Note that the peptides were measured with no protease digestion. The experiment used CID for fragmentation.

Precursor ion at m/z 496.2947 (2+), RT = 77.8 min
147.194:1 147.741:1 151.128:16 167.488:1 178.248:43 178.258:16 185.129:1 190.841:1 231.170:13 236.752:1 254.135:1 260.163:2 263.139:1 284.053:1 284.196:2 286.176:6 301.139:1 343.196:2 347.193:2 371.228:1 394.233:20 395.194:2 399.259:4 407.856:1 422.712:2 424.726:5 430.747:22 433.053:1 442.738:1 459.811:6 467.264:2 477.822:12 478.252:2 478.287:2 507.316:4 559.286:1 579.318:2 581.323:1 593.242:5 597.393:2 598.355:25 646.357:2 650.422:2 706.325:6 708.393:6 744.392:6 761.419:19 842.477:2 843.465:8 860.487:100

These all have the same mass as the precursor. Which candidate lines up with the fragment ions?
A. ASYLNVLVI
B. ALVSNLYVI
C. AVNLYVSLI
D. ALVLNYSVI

Option B. Ion types: b and y; matched: 3 for A, 10 for B, 1 for C and 6 for D.

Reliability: 99%
Annotation:
  231.170 y2
  394.233 y3
  507.316 y4
  708.393 y6
  185.129 b2
  284.196 b3
  371.228 b4
  598.355 b6
  761.419 b7
  860.487 b8
  467.264 b5-H2O
  581.323 b6-NH3
  744.392 b7-NH3
  842.477 b8-H2O
  843.465 b8-NH3
  263.139 int. YV